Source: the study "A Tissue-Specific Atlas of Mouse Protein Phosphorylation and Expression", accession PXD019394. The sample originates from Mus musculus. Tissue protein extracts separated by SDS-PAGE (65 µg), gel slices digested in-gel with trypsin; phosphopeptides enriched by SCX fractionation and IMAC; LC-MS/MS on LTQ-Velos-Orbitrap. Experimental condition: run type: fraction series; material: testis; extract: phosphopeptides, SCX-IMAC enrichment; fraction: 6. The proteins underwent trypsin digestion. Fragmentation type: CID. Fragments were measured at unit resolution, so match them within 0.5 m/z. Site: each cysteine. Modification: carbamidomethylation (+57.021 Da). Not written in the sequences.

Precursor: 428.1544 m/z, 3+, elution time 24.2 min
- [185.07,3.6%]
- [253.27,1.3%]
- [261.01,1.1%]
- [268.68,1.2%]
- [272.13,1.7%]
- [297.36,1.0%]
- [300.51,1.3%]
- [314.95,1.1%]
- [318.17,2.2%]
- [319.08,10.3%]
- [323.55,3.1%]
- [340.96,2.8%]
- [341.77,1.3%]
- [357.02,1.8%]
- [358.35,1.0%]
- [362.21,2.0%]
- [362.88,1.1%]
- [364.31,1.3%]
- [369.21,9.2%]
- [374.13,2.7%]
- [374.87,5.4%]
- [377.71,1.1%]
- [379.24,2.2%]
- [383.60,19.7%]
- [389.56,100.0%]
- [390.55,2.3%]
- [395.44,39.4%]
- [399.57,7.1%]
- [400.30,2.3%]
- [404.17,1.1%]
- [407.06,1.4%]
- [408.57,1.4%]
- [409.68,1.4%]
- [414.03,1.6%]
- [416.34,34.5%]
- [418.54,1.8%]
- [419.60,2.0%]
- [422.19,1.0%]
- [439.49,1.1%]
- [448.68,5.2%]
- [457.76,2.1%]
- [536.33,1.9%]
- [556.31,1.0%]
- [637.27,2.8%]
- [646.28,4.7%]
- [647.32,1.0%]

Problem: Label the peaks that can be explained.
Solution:
- 395.44: precursor-H3PO4+++
- 319.08: y5++
- 369.21: y3
- 448.68: b7-H2O++
- 646.28: b5
- 323.55: b5++
- 637.27: y5
- 374.13: b6++
- 647.32: b5 M+1

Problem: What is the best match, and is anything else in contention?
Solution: {"HDT[Phospho]PDTS[Phospho]PPR": "98%"}

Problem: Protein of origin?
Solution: BUD13 homolog (Bud13, Q8R149), residues 129 to 138.

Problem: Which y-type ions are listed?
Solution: y3 and y5.